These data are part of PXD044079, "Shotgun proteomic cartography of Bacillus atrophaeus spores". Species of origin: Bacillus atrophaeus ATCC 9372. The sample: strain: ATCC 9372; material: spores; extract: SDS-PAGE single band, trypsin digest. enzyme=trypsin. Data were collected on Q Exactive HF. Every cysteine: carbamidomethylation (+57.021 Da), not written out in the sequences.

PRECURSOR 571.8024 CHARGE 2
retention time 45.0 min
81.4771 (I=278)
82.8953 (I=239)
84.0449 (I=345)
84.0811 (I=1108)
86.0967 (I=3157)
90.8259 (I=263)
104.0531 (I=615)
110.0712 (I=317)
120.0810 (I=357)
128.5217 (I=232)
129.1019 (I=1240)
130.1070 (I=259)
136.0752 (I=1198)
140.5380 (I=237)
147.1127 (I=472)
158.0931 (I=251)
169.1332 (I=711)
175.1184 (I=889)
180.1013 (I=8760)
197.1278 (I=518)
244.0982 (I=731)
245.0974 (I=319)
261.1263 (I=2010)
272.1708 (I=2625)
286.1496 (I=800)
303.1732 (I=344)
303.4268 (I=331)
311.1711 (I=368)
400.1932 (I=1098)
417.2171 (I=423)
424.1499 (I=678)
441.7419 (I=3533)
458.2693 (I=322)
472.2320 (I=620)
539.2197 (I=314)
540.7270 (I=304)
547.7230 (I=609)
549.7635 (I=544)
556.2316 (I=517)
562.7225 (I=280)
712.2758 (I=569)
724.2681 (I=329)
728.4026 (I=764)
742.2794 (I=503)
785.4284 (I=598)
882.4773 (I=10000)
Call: LM[Oxidation]PGGVNSPVR [98%]
Explained intensity: 45%
Protein: Glutamate-1-semialdehyde 2,1-aminomutase (hemL, A0ABM5LZJ0)
Position in protein: 17-27
Species: Bacillus atrophaeus
Annotated peaks: 175.1184 = y1, 458.2693 = y4, 728.4026 = y7, 785.4284 = y8, 882.4773 = y9, 441.7419 = y9++, 261.1263 = b2, 158.0931 = y1-NH3, 197.1278 = b2-CH4SO, 311.1711 = int PGGV, 86.0967 = imm. L/I, 104.0531 = imm. M